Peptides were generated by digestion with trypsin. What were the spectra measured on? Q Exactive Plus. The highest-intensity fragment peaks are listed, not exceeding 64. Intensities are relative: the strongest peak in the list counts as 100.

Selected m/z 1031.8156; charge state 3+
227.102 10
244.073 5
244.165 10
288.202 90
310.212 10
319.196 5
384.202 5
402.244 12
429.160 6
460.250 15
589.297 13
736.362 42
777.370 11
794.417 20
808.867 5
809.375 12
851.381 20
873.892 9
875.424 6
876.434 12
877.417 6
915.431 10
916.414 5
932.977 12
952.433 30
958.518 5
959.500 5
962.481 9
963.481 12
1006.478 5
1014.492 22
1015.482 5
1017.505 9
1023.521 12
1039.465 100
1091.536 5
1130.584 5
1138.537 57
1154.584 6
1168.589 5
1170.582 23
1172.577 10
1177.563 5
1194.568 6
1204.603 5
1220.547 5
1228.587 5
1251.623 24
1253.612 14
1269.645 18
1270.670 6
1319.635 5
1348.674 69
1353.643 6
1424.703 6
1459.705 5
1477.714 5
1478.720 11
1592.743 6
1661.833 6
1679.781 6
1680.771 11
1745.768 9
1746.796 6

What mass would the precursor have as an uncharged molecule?
3092.425 Da, the result of (m/z minus 1.00728) times 3.

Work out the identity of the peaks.
227.102 is internal EP | 288.202 is y2 | 310.212 is internal PLV | 429.160 is internal SDEP | 460.250 is y4 | 589.297 is y5 | 736.362 is y6 | 808.867 is b15²⁺ | 851.381 is y7 | 877.417 is b8 | 916.414 is b9-H2O | 952.433 is y8 | 1017.505 is b10-CH4SO | 1039.465 is y9 | 1130.584 is b11-CH4SO | 1138.537 is y10 | 1177.563 is b11-NH3 | 1194.568 is b11 | 1251.623 is b12 | 1348.674 is y12 | 1459.705 is y13-H2O | 1477.714 is y13 | 1592.743 is y14 | 1679.781 is y15 | 1680.771 is y15+i | 1745.768 is b16

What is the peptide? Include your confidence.
AKSEGEM[Oxidation]KGFLGYSDEPLVSTDFEGDLR
Match confidence: firm

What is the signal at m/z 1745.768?
That's b16 at m/z 1745.768, in other words the first 16 residues (AKSEGEMKGFLGYSDE), charge 1+.

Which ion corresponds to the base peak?
At m/z 1039.465: y9, corresponding to the last 9 residues (STDFEGDLR), charge 1+.

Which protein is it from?
Glyceraldehyde-3-phosphate dehydrogenase (GapC1, Q9M7R4), residues 303 to 330.